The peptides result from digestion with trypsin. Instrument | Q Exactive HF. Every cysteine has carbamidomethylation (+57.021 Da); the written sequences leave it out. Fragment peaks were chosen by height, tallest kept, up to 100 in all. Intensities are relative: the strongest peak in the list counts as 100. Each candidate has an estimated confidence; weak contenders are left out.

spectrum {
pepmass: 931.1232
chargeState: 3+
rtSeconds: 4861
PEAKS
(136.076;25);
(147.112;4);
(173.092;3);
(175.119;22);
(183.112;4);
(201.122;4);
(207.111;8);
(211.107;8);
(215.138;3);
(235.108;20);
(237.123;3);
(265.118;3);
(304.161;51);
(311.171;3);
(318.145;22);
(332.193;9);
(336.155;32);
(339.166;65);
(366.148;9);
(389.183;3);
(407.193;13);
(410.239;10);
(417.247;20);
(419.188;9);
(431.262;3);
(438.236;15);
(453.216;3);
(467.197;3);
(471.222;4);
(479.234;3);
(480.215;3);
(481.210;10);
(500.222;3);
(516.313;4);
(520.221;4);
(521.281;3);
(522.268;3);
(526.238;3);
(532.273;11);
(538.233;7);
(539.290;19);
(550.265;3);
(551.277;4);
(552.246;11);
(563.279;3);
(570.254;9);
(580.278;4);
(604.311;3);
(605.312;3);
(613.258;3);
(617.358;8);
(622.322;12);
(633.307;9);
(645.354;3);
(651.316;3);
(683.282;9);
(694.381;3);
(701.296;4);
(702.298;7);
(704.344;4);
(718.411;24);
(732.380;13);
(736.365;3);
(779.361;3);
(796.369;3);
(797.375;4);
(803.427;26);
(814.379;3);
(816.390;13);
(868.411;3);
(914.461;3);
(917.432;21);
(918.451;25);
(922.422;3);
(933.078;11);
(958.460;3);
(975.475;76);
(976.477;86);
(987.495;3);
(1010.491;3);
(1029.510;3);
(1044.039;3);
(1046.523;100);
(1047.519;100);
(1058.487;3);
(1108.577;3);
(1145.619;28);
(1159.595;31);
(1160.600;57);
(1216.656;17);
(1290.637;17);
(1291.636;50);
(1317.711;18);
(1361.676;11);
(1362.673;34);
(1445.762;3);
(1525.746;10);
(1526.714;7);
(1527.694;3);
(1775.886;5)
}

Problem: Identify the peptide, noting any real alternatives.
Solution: (pyro)-QVQVTTNYVGSDAQTAVDNVTTVLER
Certainty: good

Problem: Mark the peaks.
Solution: 136.076 (immonium Y); 175.119 (y1); 183.112 (a2); 211.107 (b2); 304.161 (y2); 311.171 (a3); 339.166 (b3); 407.193 (YVGS internal); 410.239 (a4); 417.247 (y3); 438.236 (b4); 516.313 (y4); 521.281 (b5-H2O); 539.290 (b5); 617.358 (y5); 622.322 (b6-H2O); 718.411 (y6); 736.365 (b7-H2O); 917.432 (b8); 1010.491 (y19-H2O²⁺); 1029.510 (y9-NH3); 1145.619 (y10); 1216.656 (y11); 1317.711 (y12); 1445.762 (y13); 1775.886 (y17)
Probably mixed in: YATYAMLAGDASILDER, 2+, precursor 930.44. Ions: 235.108 (b2); 336.155 (b3); 419.188 (y3); 532.273 (y4); 570.254 (b5); 645.354 (y5); 701.296 (b6); 803.427 (y7); 814.379 (b7); 918.451 (y8); 975.475 (y9); 1159.595 (y11); 1290.637 (y12); 1361.676 (y13)